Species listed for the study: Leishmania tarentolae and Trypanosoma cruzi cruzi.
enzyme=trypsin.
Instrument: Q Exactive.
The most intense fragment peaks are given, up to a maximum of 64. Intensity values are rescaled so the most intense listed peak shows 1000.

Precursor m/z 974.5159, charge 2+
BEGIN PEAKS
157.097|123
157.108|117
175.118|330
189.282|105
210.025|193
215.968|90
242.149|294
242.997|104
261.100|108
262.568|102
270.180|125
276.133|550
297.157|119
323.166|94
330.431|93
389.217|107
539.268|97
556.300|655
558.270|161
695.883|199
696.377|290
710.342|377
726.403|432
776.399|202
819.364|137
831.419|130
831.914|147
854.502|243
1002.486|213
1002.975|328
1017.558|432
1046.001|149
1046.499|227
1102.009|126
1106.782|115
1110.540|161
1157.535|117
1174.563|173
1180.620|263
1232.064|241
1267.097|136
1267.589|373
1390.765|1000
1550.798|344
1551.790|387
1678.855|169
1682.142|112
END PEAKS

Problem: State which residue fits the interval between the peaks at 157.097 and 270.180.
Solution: Observed 113.083, residue mass 113.084, matched to leucine or isoleucine (L/I).

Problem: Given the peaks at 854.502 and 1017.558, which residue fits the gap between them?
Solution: The step is 163.056; tyrosine (Y) has residue mass 163.063 and matches it.

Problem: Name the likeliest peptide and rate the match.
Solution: GVIQC(+57.02)PLYYKGIPFHR
Posterior probability: 99%
Other contenders: -

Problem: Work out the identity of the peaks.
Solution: b2 157.097, y1-H2O 157.108, y1 175.118, internal IQ 242.149, b3 270.180, y4-NH3 539.268, y4 556.300, b5 558.270, y11²⁺ 695.883, y6 726.403, y13-NH3²⁺ 831.419, y13-NH3²⁺ M+1 831.914, y7 854.502, y8 1017.558, y9 1180.620, y11 1390.765, y12 1550.798, y12 M+1 1551.790, y13 1678.855

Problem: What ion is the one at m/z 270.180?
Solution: For m/z 270.180, the assignment is b3: the first 3 residues (GVI), charge 1+.

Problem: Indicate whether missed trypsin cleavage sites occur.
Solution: The sequence shows 1: after K10.